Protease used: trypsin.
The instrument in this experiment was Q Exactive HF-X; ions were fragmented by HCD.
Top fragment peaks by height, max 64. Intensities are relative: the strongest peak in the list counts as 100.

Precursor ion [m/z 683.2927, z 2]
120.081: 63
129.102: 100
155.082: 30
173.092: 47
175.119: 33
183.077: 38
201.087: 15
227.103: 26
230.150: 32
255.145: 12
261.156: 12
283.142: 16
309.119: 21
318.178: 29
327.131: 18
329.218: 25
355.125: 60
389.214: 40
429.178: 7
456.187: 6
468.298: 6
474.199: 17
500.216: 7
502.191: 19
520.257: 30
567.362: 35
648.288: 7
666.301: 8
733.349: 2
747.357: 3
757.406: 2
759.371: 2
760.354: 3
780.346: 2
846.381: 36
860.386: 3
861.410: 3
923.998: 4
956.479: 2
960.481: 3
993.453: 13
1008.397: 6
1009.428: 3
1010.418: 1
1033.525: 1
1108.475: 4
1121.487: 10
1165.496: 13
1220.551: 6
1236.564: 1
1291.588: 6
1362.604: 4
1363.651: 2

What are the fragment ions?
261.156 y2 +NK, 318.178 y3 +G, 389.214 y4 +A, 520.257 y5 +M, 846.381 y7 +YY, 993.453 y8 +F, 1108.475 y9 +D, 1165.496 y10 +G, 201.087 b2 +EA, 129.102 y1-H2O, 183.077 b2-H2O, 355.125 b4-H2O, 502.191 b5-H2O, 173.092 a2, 327.131 internal-YY, 474.199 internal-FYY, 120.081 F immonium

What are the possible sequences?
{"EAGDFYYMAGNK": "99%"}

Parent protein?
Transcription factor 20 (Tcf20, Q9EPQ8), residues 84 to 95.

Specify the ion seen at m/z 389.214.
The peak at m/z 389.214 belongs to y4, i.e. the last 4 residues (AGNK), charge 1+.